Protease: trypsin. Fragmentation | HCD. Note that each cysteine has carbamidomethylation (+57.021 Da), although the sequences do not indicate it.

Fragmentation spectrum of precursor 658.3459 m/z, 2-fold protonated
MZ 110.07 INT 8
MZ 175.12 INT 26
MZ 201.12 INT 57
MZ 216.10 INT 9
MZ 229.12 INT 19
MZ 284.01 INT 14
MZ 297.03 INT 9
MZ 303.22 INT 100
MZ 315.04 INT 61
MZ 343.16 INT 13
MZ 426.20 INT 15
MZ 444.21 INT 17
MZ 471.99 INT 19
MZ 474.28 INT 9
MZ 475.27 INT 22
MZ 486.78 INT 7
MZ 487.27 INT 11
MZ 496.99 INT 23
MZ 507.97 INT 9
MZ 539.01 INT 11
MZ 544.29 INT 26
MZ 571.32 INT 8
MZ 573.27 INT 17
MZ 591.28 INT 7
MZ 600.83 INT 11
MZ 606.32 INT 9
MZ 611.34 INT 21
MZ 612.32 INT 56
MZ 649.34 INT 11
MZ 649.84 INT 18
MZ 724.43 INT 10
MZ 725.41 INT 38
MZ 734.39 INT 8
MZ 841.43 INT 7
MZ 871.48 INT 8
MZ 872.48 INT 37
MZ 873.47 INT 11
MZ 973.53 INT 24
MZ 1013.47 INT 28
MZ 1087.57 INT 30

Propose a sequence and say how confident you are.
DINTFIHGN(deam)KR
Estimated confidence: 99%

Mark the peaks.
- 303.22: y2
- 201.12: a2
- 612.32: y5
- 725.41: y6
- 872.48: y7
- 1087.57: y9
- 1013.47: b9
- 544.29: y9^2
- 175.12: y1
- 973.53: y8
- 475.27: y4
- 229.12: b2
- 649.84: p-NH3^2
- 573.27: b5-H2O
- 444.21: b4
- 426.20: b4-H2O
- 343.16: b3
- 600.83: y10^2
- 487.27: y8^2
- 649.34: p-H2O^2
- 216.10: int NT
- 110.07: immonium H
- 591.28: b5
- 841.43: b7

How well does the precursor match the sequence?
The error is +7.0 ppm relative to the theoretical m/z of 658.3413.